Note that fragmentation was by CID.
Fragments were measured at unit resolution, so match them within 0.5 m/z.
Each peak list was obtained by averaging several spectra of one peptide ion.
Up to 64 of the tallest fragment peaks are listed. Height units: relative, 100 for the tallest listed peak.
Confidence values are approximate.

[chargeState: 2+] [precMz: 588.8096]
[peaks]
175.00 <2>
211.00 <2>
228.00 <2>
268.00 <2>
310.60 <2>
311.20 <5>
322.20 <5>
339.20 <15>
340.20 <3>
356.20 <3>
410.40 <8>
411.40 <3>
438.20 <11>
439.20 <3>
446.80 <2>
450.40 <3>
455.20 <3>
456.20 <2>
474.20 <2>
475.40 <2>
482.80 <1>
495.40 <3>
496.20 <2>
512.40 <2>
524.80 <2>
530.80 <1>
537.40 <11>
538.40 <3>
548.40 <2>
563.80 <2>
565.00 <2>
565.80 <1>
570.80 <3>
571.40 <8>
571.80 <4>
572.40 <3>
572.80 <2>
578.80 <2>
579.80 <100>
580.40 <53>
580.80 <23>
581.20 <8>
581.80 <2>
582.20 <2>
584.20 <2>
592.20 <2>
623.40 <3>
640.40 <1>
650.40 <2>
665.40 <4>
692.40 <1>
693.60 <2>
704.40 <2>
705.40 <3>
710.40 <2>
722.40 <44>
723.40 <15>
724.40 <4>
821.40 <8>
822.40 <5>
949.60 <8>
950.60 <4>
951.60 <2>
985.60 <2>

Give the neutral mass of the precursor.
Evaluating 2 × (m/z − 1.00728) gives 1175.605 Da.

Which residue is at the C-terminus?
R (arginine).

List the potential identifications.
QVGAVGQSQFR (very strong)

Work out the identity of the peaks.
y2 322.20, b4-NH3 339.20, b4 356.20, b5-NH3 438.20, b5-NH3 isotope 439.20, y8²⁺ 446.80, y3 450.40, b5 455.20, b6-NH3 495.40, y4 537.40, y4 isotope 538.40, precursor-H2O²⁺ 579.80, b7-NH3 623.40, b7 640.40, y5 665.40, y6-NH3 705.40, y6 722.40, y6 isotope 723.40, y7 821.40, y7 isotope 822.40, y9 949.60, y9 isotope 950.60